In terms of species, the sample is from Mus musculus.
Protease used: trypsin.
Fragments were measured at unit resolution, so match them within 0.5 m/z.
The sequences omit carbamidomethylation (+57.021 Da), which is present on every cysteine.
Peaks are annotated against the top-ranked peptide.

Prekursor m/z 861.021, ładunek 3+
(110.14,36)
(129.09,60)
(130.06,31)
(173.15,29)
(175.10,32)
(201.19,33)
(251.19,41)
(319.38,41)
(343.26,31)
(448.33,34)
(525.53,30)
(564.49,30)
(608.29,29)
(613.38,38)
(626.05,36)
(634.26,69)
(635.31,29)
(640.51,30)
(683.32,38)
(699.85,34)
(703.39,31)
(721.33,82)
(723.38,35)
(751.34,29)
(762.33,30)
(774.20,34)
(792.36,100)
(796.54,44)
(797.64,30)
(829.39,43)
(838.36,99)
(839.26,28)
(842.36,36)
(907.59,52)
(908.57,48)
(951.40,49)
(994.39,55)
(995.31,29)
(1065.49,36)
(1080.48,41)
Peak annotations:
ion	m/z
y1	175.10
y3	319.38
y4	448.33
y6	634.26
y7	721.33
y8	792.36
y9	907.59
y10	994.39
y11	1065.49
y15 2+	751.34
b2	251.19
b5	608.29
b6	723.38
b7	838.36
b8	951.40
b9	1080.48
imm(H)	110.14
y6 M+1	635.31
b7 M+1	839.26
y10 M+1	995.31
Ranked matches: {"IHDLEDDLEM(ox)SSDASDASGEEGSR": 0.99}
Modifications: oxidation on M10
Chemical formula: C100H157N29O49S
Calculated monoisotopic mass: 2580.0406 Da
Intensity explained: 57%
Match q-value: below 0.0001
Order not shown by the fragments: I1-H2, D3-E5, M10-D13, G19-E20, G22-S23